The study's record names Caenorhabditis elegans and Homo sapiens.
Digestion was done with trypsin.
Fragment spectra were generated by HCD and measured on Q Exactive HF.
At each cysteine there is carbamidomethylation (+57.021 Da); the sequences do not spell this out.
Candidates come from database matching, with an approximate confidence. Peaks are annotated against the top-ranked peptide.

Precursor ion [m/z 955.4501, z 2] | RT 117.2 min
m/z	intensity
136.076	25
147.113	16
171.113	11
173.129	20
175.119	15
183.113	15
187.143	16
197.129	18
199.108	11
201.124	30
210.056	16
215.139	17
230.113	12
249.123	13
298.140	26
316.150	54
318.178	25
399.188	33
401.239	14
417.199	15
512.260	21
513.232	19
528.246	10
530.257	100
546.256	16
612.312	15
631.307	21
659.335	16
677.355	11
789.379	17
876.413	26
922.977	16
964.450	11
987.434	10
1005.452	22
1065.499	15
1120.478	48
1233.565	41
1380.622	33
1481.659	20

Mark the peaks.
y1 at 147.113, y3 at 318.178, y5 at 530.257, y6 at 631.307, y8 at 789.379, y9 at 876.413, y10 at 1005.452, y11 at 1120.478, y12 at 1233.565, y13 at 1380.622, y14 at 1481.659, b2 at 201.124, b3 at 316.150, b6 at 677.355, y5-NH3 at 513.232, y10-H2O at 987.434, b2-H2O at 183.113, b3-H2O at 298.140, b6-H2O at 659.335, a2 at 173.129, internal-TP-CO at 171.113, internal-LT-CO at 187.143, internal-LT-H2O at 197.129, internal-TP at 199.108, internal-LT at 215.139, internal-TF at 249.123, internal-SDLT at 417.199

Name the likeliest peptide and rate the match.
  ISDLTFLDESGTTPDGNK (confidence 90%)